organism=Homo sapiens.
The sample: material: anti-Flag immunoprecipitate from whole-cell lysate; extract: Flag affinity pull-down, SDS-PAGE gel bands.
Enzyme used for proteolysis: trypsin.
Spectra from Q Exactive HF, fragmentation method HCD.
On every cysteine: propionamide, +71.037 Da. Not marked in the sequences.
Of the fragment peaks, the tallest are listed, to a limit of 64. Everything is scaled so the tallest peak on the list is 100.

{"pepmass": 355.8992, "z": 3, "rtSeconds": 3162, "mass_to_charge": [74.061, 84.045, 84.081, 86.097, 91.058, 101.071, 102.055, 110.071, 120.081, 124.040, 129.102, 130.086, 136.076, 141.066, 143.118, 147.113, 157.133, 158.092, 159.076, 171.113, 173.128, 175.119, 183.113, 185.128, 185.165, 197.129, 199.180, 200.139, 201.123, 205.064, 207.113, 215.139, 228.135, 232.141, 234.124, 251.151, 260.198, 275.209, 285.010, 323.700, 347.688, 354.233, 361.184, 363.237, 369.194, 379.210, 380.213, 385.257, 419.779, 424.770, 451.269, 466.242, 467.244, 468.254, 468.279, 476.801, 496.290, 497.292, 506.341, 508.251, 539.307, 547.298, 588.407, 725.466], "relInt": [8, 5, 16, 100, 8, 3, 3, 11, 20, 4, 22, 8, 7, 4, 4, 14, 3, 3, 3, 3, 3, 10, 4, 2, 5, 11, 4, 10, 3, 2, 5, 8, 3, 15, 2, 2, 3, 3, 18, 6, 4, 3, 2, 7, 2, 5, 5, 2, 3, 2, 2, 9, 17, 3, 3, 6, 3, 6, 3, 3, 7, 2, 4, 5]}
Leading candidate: LNIHSIIKK (near certain)
Modifications: none | Explained intensity: 48% | Backbone bonds with an ion: 6 of 8 | Protein match: Dynamin-binding protein (DNMBP, Q6XZF7) | Position in protein: 992-1000 | Taxon: Homo sapiens | Neutral mass: 1064.676 Da | Residues whose order the peaks leave open: S5-I7
Fragment ions: y1 2+ at 74.061; imm K-NH3 at 84.081; imm L/I at 86.097; imm H at 110.071; y1-H2O at 129.102; y1-NH3 at 130.086; y1 at 147.113; a2 at 200.139; b2 at 228.135; y2 at 275.209; y6-H2O 2+ at 354.233; y6 2+ at 363.237; y7 2+ at 419.779; internal IHSI at 451.269; y8 2+ at 476.801; b5-H2O at 547.298; y5 at 588.407; y6 at 725.466